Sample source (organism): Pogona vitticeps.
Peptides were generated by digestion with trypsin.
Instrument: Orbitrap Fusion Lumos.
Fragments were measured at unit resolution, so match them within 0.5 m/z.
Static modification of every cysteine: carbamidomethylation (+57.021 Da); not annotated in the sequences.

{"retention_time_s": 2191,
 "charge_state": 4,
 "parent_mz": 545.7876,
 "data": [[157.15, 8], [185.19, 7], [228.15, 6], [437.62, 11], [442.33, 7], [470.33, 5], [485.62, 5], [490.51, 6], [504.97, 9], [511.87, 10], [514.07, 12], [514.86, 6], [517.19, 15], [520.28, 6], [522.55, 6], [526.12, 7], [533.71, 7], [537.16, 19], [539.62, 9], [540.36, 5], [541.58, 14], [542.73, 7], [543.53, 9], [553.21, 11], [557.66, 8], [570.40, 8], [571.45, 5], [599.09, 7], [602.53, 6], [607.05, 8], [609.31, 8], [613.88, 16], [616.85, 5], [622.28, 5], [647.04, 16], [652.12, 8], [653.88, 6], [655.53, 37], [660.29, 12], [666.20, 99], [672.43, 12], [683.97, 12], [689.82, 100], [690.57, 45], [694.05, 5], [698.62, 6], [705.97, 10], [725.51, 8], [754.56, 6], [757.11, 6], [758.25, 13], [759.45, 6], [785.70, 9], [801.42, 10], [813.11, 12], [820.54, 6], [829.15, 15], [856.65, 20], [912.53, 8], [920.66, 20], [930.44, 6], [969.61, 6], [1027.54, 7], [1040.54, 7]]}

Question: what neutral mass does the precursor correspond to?
The value is 2179.121 Da, the product of (m/z − 1.00728) and 4.

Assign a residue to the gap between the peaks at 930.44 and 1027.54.
The residue mass of proline (P) is 97.05, which matches the gap of 97.10.

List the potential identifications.
IAGVQSPREKSPEETEAPVR
Confidence: confident
Other candidates: none

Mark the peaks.
y4 442.33 | y6 672.43 | y7 801.42 | y8 930.44 | y9 1027.54 | y14^2 813.11 | y15^2 856.65 | y16^2 920.66 | y17^3 647.04 | y18^3 666.20 | y19^3 689.82 | b2 185.19 | b10^2 533.71 | b13^2 690.57 | y8-H2O 912.53 | precursor-H2O^4 541.58